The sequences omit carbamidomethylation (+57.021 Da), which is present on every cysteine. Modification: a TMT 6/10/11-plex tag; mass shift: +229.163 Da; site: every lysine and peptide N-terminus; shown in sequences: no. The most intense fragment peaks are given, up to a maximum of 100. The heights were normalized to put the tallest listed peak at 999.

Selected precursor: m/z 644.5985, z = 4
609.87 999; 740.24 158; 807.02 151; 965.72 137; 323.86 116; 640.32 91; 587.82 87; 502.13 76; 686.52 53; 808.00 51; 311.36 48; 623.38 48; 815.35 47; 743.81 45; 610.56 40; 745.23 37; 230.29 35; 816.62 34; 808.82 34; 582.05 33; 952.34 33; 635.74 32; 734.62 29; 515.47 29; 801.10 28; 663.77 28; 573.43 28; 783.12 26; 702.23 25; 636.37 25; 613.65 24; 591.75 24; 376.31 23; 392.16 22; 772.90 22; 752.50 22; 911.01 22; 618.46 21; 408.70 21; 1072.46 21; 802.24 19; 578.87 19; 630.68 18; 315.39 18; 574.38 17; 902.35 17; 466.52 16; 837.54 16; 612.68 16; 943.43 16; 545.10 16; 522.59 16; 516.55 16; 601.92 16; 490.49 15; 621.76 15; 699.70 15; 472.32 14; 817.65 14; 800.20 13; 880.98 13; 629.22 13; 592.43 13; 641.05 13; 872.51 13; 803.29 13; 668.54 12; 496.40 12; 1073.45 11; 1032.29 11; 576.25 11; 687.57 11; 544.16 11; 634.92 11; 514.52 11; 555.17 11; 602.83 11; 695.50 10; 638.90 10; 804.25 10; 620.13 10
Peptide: LETLEQENSELERENRK
Assignment confidence: very strong, 99%
Modifications: only the fixed ones | Molecular formula: C102[13C]8H185N29[15N]2O39 | Bond coverage: 6 of 16 | Taxon: Mus musculus
Ions assigned: 965.72 -> b14 2+ | 323.86 -> y3 2+ | 640.32 -> parent-H2O 4+ | 587.82 -> y12 3+ or y7 2+ | 686.52 -> b4 | 815.35 -> b5 | 573.43 -> b3 | 376.31 -> y1 | 752.50 -> y10 2+ | 1072.46 -> b7 | 1073.45 -> b7 13C | 687.57 -> b4 13C

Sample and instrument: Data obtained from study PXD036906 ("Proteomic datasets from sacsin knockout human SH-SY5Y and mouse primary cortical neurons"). Sample origin: Mus musculus. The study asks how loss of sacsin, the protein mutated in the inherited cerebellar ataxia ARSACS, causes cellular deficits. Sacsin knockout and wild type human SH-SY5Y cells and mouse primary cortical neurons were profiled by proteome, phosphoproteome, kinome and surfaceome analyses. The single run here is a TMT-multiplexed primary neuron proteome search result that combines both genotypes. Proteins were digested with trypsin. Tandem mass spectra were obtained by CID. Fragment tolerance: 0.5 m/z.